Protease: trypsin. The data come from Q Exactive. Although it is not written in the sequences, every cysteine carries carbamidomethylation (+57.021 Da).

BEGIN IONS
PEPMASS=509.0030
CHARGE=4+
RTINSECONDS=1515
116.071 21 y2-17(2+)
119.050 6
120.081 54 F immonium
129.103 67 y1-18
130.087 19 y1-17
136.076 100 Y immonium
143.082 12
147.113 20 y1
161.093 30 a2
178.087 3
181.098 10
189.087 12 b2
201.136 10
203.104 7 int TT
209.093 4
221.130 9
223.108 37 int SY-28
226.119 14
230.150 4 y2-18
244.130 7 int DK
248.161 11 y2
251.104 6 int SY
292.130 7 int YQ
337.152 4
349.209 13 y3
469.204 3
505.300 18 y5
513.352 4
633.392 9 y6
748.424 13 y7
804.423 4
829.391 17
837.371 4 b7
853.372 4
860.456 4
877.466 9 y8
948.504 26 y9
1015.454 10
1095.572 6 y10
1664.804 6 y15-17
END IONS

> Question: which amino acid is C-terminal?
Lysine, written K.

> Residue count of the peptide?
18 residues.

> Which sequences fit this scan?
1) TSYQDKNTFAEDKGVTTK, 99%

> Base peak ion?
m/z 136.076 is identified as Y immonium, representing the immonium ion of tyrosine.

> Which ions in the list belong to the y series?
y1, y2, y3, y5, y6, y7, y8, y9 and y10.